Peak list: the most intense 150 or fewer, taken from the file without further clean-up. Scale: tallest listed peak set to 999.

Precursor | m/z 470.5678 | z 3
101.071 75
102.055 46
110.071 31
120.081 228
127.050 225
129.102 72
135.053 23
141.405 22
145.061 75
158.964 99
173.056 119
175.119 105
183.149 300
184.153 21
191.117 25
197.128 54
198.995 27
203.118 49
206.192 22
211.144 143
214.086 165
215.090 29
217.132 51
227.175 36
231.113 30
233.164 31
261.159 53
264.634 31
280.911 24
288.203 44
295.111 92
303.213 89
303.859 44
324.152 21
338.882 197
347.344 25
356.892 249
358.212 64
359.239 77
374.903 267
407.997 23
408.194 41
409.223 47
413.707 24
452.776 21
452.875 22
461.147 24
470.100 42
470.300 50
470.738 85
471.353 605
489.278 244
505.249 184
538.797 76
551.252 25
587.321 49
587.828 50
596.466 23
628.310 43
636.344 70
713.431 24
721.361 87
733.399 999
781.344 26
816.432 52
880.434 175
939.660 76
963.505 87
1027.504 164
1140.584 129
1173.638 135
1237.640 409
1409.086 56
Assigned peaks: 102.055 is immonium E; 120.081 is immonium F; 145.061 is a2; 173.056 is b2; 175.119 is y1; 183.149 is PL-CO internal; 184.153 is PL-CO internal isotope; 211.144 is PL internal; 233.164 is LF-CO internal; 261.159 is LF internal; 295.111 is FM(+15.99) internal; 303.213 is y2; 358.212 is PLF internal; 408.194 is LFM(+15.99) internal; 489.278 is y4; 505.249 is y8-H2O++; 636.344 is y5; 733.399 is y6; 816.432 is y7-CH4SO; 880.434 is y7; 963.505 is y8-CH4SO; 1027.504 is y8; 1140.584 is y9; 1173.638 is y10-CH4SO; 1237.640 is y10
Proposed sequence: GDPLFM(+15.99)PFGEKR 0.99
Calculated monoisotopic mass: 1408.6809 Da; Precursor mass error: +0.5 ppm; Cleavages seen: 9 of 11; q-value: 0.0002; Organism: Nitrososphaera viennensis; Precursor neutral mass: 1408.682 Da

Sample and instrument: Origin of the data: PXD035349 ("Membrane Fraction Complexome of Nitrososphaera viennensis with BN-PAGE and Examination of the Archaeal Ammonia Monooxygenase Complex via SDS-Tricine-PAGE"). The sample derives from Nitrososphaera viennensis EN76. The sample: strain: EN76; material: membrane fraction; medium: freshwater medium with ammonium chloride and pyruvate; setting: continuous bioreactor culture; extract: n-dodecyl-beta-D-maltoside solubilised membrane proteins, gel bands. Digestion protease: trypsin. Note that the instrument was Q Exactive HF. Charge deconvolution was applied to those fragments whose charge was readable.